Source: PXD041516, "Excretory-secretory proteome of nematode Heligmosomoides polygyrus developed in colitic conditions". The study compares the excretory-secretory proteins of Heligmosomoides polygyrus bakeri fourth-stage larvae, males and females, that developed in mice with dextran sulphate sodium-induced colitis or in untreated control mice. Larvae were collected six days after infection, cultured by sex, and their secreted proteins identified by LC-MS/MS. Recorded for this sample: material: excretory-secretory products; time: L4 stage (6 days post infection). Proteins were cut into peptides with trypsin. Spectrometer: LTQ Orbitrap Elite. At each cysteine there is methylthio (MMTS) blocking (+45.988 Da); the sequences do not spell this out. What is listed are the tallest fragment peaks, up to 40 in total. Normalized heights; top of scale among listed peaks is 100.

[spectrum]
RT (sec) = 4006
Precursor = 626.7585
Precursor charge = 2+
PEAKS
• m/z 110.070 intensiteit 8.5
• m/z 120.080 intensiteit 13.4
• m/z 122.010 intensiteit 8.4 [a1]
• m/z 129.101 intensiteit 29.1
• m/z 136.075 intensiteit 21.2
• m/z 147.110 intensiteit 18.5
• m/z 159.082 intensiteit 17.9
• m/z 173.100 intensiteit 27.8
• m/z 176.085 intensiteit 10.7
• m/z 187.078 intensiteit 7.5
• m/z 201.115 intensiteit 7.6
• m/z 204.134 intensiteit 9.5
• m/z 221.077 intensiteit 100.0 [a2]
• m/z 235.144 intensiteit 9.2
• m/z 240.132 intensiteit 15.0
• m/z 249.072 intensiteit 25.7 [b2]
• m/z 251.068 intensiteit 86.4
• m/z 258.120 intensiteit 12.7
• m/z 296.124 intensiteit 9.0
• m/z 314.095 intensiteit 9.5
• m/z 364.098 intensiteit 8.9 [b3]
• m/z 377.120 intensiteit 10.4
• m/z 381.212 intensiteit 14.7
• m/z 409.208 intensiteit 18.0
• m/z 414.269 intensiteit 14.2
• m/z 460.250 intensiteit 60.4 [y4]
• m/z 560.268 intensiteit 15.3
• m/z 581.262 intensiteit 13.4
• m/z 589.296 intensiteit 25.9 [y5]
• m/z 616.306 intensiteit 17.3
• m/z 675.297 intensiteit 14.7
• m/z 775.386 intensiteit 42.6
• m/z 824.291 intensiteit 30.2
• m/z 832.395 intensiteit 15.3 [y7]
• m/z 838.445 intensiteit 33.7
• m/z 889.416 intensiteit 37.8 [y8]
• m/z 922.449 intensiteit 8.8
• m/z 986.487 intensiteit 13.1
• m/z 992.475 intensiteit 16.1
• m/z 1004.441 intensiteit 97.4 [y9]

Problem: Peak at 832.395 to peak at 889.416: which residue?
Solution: The match is glycine (G): gap 57.021, residue mass 57.021.

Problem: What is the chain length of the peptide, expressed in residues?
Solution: The peptide has 11 residues.

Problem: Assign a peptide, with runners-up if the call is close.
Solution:
- CVDGGWQ[+0.9840]PTSR | very high